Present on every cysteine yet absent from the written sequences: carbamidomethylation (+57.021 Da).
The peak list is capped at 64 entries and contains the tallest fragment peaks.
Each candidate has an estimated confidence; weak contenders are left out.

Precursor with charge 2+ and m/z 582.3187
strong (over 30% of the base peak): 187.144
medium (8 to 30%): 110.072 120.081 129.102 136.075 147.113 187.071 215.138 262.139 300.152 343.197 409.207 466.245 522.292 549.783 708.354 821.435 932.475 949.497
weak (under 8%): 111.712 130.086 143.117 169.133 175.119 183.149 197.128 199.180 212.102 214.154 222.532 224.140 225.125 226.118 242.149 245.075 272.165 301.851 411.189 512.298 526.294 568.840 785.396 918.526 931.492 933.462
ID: TLQLGELFDK (99%)
Chemical formula: C53H86N12O17
Calculated mass: 1162.6234 Da
Intensity explained: 75%
Bonds covered: 7 of 9
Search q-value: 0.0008
Stretches of unproven order: T1-L2, G5-E6
Peak assignments:
120.081 → immonium F
129.102 → y1-H2O
130.086 → y1-NH3
147.113 → y1
187.071 → internal GE
187.144 → a2
197.128 → b2-H2O
214.154 → internal LQ-CO
215.138 → b2
242.149 → internal LQ
262.139 → y2
300.152 → internal LGE
343.197 → b3
409.207 → y3
466.245 → y8-H2O 2+
522.292 → y4
708.354 → y6
821.435 → y7
931.492 → y8-H2O
932.475 → y8-NH3
949.497 → y8

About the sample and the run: Digest: trypsin. Instrument = Q Exactive; fragmentation = HCD.